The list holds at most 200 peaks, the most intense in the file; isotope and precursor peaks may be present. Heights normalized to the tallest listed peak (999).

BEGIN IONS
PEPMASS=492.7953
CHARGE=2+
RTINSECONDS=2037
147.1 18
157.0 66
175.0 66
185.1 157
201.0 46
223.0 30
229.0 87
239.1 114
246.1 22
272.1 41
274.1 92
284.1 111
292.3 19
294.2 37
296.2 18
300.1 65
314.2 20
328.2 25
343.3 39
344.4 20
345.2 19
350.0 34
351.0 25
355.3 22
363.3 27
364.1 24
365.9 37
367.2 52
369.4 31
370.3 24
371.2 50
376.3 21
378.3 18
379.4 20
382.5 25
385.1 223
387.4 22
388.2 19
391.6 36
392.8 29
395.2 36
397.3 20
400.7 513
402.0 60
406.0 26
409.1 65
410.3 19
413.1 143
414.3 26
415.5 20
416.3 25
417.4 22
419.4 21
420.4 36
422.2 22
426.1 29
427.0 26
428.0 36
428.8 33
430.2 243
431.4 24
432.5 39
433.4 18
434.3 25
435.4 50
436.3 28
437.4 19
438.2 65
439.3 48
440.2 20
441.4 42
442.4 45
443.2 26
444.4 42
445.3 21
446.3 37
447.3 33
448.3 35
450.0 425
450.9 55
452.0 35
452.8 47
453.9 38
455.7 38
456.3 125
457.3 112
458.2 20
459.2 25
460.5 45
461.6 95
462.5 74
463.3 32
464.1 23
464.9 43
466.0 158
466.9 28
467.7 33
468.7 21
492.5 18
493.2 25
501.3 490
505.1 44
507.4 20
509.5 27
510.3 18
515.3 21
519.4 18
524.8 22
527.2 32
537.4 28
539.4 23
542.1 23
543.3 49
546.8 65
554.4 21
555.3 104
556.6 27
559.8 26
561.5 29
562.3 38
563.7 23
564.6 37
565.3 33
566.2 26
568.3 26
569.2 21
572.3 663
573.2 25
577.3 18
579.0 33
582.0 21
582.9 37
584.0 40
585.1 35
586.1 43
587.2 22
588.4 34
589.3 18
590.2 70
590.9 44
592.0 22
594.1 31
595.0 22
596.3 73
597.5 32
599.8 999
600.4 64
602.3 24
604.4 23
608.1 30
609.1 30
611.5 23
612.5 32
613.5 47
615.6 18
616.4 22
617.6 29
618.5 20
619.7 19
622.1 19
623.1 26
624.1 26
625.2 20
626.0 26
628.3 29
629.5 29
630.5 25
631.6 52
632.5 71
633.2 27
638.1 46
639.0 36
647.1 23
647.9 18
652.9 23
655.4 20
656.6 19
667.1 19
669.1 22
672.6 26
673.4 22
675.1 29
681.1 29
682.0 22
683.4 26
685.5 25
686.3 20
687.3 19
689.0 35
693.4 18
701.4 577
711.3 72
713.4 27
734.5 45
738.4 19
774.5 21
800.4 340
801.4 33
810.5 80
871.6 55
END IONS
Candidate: LAVEAAK(+27.99)VR, 90%
PTMs: formylation on K7; Elemental formula: C43H77N13O13; Calculated monoisotopic mass: 983.5764 Da; Error: -0.3 ppm; Backbone bonds with an ion: 7 of 8; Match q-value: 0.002; Protein: Small ribosomal subunit protein mS22 (Mrps22, Q9CXW2); Residues: 116-124; Species: Mus musculus; Observed mass: 983.576 Da; Order taken from the database: L1-A2
Assignments: y1 175.0 | y2 274.1 | y3 430.2 | y4 501.3 | y5 572.3 | y6 701.4 | y7 800.4 | y7(2+) 400.7 | b2 185.1 | b3 284.1 | b4 413.1 | b6 555.3 | b7 711.3 | b8 810.5 | b4 13C 414.3 | y3 13C 431.4 | y5 13C 573.2 | y7 13C 801.4

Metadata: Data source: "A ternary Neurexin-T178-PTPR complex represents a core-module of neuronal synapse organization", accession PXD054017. The study covers Mus musculus and Rattus norvegicus. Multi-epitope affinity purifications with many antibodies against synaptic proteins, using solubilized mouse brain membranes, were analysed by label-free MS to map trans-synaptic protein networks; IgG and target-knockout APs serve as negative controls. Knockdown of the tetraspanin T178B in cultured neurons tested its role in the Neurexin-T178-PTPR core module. Brain or neuron membrane fractions solubilized in CL-91, affinity-purified, run briefly on SDS-PAGE, lanes cut in two sections, in-gel trypsin digest; nanoLC C18, acetic acid/acetonitrile gradient, Orbitrap Elite (CID top10) or Q Exactive HF-X (HCD top25), positive mode. Recorded for this sample: material: brain membrane fraction; treatment: affinity purification with anti-NRX1-3; method: Orbitrap Elite, CID top10. Protease used: trypsin. Low-resolution MS/MS; allow 0.5 m/z on fragment masses.